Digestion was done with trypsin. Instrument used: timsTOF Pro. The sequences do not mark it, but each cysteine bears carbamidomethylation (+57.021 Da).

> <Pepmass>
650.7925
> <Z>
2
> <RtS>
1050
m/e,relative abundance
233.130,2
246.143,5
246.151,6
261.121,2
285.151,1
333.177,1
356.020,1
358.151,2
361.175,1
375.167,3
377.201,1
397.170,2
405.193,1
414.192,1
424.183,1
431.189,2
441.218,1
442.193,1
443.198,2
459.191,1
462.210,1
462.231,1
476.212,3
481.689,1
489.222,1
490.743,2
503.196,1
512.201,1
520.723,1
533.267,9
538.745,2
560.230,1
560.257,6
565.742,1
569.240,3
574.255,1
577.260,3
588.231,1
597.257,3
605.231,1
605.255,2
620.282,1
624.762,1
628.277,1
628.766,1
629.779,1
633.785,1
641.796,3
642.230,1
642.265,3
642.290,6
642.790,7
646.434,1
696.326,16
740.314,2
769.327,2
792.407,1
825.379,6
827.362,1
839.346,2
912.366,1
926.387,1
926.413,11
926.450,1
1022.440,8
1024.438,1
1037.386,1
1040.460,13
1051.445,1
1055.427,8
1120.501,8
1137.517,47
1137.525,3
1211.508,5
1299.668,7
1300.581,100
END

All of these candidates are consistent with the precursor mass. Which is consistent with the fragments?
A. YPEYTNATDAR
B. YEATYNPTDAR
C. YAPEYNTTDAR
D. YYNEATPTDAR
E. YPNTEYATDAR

E
The b and y ion matches total 8 for A, 5 for B, 5 for C, 5 for D and 14 for E.

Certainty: 99%
Ion assignments:
mz,ion
233.130,a2+
246.151,y2+
261.121,b2+
375.167,b3+
442.193,int. PNTE
459.191,b4-NH3+
462.231,y4+
476.212,b4+
533.267,y5+
560.257,y10-H2O++
577.260,a5+
588.231,b5-NH3+
605.255,b5+
641.796,prec-H2O++
642.290,prec-NH3++
642.790,prec-NH3++ M+1
696.326,y6+
825.379,y7+
839.346,b7+
926.413,y8+
1022.440,y9-H2O+
1040.460,y9+
1055.427,b9+
1120.501,y10-NH3+
1137.517,y10+
1300.581,prec+